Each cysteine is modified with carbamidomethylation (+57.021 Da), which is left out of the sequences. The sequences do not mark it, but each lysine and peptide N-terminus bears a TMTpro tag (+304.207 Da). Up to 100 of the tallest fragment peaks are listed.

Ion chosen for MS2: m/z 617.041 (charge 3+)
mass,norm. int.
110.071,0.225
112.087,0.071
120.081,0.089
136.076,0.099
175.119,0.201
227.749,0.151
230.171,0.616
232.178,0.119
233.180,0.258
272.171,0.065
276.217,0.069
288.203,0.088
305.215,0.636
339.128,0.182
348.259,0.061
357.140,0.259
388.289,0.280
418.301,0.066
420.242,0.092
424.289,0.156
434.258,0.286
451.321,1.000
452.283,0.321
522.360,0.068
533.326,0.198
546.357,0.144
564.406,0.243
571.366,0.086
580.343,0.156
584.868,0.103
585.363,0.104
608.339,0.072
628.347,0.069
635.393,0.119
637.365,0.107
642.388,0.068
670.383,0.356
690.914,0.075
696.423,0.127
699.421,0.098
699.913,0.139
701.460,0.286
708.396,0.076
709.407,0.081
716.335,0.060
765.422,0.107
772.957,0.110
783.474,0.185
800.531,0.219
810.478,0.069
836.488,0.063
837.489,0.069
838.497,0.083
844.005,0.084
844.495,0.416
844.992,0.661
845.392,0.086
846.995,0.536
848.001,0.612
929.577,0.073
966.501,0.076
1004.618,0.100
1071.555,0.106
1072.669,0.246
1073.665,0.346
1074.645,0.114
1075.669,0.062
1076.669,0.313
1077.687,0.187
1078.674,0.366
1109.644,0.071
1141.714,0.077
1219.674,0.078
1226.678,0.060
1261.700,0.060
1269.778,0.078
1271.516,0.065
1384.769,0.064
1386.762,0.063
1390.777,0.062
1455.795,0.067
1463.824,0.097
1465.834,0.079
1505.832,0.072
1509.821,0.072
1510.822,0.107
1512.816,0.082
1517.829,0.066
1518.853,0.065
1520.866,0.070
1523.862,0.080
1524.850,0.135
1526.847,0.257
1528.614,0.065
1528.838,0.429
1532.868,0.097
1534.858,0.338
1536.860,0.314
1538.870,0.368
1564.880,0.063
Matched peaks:
120.081  Imm-F
305.215  tag ion
424.289  a1
451.321  y1
452.283  b1
571.366  y5++
580.343  b2
635.393  y7++
637.365  b3
690.914  y8-NH3++
699.421  y8++
708.396  b4
765.422  b5
966.501  b7
1141.714  y5
1269.778  y7
Call: FQGAGSNKK [secure, 99%]
Cleavages seen: 7 of 8; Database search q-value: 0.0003; Protein: Interleukin enhancer-binding factor 3 (ILF3, Q12906); Residues: 566-574; Taxon: Homo sapiens

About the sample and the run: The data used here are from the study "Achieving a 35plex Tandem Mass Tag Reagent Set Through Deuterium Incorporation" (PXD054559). In terms of species, the sample is from Homo sapiens. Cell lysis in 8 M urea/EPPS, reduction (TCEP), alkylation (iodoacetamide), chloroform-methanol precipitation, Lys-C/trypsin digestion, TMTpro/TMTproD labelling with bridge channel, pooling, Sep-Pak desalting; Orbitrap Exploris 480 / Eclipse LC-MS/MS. The sample: material: cells. Digestion was done with trypsin. Ion dissociation was performed by HCD.